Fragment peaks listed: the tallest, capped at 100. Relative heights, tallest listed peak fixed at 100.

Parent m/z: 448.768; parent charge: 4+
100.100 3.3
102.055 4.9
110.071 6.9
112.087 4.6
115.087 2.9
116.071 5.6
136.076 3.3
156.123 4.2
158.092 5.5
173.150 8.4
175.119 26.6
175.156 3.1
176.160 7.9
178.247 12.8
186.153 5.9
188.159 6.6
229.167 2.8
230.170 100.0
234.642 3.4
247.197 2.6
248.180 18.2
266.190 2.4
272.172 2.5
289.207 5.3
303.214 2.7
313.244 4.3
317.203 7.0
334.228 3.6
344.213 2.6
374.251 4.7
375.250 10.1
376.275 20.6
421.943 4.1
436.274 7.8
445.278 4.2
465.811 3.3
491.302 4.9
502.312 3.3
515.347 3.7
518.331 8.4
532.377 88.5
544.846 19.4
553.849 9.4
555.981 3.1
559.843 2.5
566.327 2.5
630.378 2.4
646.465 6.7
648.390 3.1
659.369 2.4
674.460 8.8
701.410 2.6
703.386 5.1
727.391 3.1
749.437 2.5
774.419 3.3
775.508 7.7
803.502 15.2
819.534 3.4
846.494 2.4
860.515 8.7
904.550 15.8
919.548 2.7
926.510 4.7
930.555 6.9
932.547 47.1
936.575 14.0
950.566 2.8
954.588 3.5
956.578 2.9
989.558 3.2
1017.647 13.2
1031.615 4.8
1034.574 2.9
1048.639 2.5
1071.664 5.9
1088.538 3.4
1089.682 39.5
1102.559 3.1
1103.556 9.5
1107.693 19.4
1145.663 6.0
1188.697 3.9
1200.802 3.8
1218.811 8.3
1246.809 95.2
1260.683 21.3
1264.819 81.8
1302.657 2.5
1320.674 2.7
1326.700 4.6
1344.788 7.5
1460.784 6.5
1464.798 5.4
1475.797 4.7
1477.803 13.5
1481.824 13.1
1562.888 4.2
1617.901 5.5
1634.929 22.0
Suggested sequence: (tmt)-SK(tmt)EEVNDK(tmt)R
Match confidence: 99%
PTMs: a TMT 6/10/11-plex tag on the N-terminus, a TMT 6/10/11-plex tag on K2 and a TMT 6/10/11-plex tag on K8 | Molecular formula: C68[13C]12H137N18[15N]3O24 | Monoisotopic mass: 1791.0459 Da | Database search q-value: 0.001 | From protein: Polycomb complex protein BMI-1 (BMI1, P35226) | Organism: Homo sapiens | Measured neutral mass: 1791.043 Da
Peaks accounted for: 230.170: cleaved tag | 532.377: y2 | 932.547: b4 | 175.119: y1 | 1260.683: b7 | 904.550: a4 | 803.502: b3 | 674.460: b2 | 860.515: y5 | 775.508: a3 | 317.203: b1 | 646.465: a2 | 1145.663: b6 | 158.092: y1-NH3 | 289.207: a1 | 102.055: imm. E | 1031.615: b5 | 112.087: imm. R-NH3 | 515.347: y2-NH3 | 989.558: y6 | 630.378: y3-NH3

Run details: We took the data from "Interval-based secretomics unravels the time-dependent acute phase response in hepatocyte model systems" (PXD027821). Sample: Homo sapiens. Recorded for this sample: material: secretome (cell culture supernatant). Proteolysis was carried out with trypsin. Acquisition was done on Q Exactive.